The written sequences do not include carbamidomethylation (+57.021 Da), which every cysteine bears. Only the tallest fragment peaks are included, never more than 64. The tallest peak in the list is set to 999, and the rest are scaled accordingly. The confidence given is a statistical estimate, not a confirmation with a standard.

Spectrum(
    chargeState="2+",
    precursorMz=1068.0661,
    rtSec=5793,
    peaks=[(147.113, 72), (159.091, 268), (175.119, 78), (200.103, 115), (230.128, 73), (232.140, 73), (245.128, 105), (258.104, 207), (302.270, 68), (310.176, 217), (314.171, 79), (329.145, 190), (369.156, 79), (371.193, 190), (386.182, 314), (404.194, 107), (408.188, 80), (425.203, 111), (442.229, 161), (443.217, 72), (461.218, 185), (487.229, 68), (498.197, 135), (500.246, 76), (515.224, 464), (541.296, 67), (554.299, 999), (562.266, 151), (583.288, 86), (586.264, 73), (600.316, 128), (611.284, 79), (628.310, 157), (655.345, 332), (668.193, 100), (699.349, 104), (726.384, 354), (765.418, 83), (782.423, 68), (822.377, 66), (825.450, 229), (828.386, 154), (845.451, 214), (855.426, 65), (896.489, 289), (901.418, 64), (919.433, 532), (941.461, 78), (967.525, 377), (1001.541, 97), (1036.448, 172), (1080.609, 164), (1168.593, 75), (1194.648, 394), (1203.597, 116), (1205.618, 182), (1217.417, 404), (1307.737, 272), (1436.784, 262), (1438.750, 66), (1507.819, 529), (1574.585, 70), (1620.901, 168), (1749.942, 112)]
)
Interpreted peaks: 147.113 is y1; 159.091 is imm(W); 200.103 is int AQ; 230.128 is a2; 245.128 is int PF; 310.176 is y2; 314.171 is int EIA; 329.145 is int AQE; 369.156 is b3-NH3; 371.193 is int QEI; 386.182 is b3; 442.229 is int AQEI; 443.217 is int EIAE; 487.229 is a4; 498.197 is b4-NH3; 515.224 is b4; 554.299 is y4; 600.316 is a5; 611.284 is b5-NH3; 628.310 is b5; 655.345 is y5; 699.349 is b6; 726.384 is y6; 825.450 is y7; 828.386 is b7; 896.489 is y8; 967.525 is y9; 1080.609 is y10; 1168.593 is b10; 1194.648 is y11; 1307.737 is y12; 1436.784 is y13; 1507.819 is y14; 1620.901 is y15; 1749.942 is y16
Likeliest peptide: WAQEIAELNLAAVATPFYK, probability 0.99
Mods: none
Formula: C101H151N23O28
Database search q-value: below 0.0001
Protein match: Mitochondrial Processing Peptidase beta subunit (MPP, D8LCM5)
Residues: 330-348
Neutral mass: 2134.118 Da
Order not shown by the fragments: W1-Q3, P16-F17

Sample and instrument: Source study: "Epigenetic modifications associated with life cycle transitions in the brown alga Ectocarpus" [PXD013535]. Source organism: Ectocarpus siliculosus. Sample details: strain: Ec32; material: histones from isolated nuclei; extract: acid-extracted histones, SDS-PAGE gel band, protease digest. Digestion protease: trypsin. The instrument in this experiment was Q Exactive HF-X; ions were fragmented by HCD.